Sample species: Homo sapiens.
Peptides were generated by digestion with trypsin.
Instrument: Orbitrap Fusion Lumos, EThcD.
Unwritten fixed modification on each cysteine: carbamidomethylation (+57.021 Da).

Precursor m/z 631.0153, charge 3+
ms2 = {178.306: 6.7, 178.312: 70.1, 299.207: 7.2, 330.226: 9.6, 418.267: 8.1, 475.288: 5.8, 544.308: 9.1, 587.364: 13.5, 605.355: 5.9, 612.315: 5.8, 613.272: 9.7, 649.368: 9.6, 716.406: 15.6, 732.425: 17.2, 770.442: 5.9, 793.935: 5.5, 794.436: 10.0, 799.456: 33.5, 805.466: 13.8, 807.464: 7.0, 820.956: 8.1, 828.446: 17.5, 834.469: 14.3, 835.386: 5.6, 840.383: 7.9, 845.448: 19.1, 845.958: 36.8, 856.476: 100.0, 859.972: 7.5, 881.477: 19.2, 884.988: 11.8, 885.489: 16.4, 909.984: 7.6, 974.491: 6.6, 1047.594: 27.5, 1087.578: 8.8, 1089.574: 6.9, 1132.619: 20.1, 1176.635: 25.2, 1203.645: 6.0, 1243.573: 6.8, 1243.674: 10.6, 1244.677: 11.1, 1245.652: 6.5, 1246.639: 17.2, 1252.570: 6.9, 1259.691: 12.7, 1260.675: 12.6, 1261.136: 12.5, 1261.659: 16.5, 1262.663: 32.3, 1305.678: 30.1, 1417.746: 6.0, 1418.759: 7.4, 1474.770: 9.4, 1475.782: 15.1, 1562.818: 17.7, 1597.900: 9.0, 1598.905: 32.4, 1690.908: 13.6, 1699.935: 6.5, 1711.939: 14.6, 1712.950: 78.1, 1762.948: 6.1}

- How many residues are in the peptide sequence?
  The peptide has 16 residues.

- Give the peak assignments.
  732.43 -> y7 | 1259.69 -> y11 | 807.46 -> y14 2+ +QLL | 330.23 -> z3 +KAK | 587.36 -> z6 +LGS | 716.41 -> z7 +E | 845.45 -> z8 +E | 974.49 -> z9 +E | 1087.58 -> z10 +I | 1243.67 -> z11 +R | 1597.90 -> z14 +QLL | 799.46 -> z14 2+ | 1711.94 -> z15 +N | 856.48 -> z15 2+ | 649.37 -> c5 | 805.47 -> c6 +R | 1047.59 -> c8 +IE | 1176.64 -> c9 +E | 1305.68 -> c10 +E | 1418.76 -> c11 +L | 1475.78 -> c12 +G | 1562.82 -> c13 +S | 1690.91 -> c14 +K | 845.96 -> c14 2+ | 881.48 -> c15 2+ +A | 418.27 -> z4+H | 475.29 -> z5+H | 1244.68 -> z11+H | 1598.91 -> z14+H | 1712.95 -> z15+H | 828.45 -> b14-H2O 2+ | 1417.75 -> c11-H | 1474.77 -> c12-H

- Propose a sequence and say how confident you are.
  1. YNQLLRIEEELGSKAK [99%]

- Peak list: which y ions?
  y7, y11 and y14.

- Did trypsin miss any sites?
  The number of missed sites is 2: after R6 and K14.